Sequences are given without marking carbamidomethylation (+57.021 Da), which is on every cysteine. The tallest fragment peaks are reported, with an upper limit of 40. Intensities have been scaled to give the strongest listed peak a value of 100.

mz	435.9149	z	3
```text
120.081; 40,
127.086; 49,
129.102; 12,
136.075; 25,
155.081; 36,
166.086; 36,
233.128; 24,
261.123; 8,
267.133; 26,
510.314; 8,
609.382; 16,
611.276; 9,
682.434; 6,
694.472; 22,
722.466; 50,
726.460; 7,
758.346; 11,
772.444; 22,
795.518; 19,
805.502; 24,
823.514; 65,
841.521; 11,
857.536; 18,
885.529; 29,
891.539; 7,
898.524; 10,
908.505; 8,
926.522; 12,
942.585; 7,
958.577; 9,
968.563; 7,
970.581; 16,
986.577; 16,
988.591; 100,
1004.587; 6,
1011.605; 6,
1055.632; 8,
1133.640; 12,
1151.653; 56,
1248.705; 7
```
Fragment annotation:
ion	m/z
y8	988.591
y9	1151.653
internal PQRKVI	722.466
a2	127.086
immonium F	120.081
b2	155.081
y1	166.086
y2	267.133
immonium Y	136.075
internal PY-CO	233.128
internal PQRKV	609.382
y8-H2O	970.581
b8	926.522
y9-H2O	1133.640
a8	898.524
internal PY	261.123
b8-H2O	908.505
internal PQRK	510.314
y10	1248.705
y7	891.539
Ranking:
1. GPYPQRKVITF 99%
Theoretical neutral mass: 1304.7241 Da | Error: -0.9 ppm | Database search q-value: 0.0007 | Protein: Hypoxia up-regulated protein 1 (HYOU1, Q9Y4L1) | Order taken from the database: Q5-V8

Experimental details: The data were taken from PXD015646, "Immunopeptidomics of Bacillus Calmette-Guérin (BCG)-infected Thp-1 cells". No protease was used to prepare these peptides. Spectra from Orbitrap Fusion Lumos.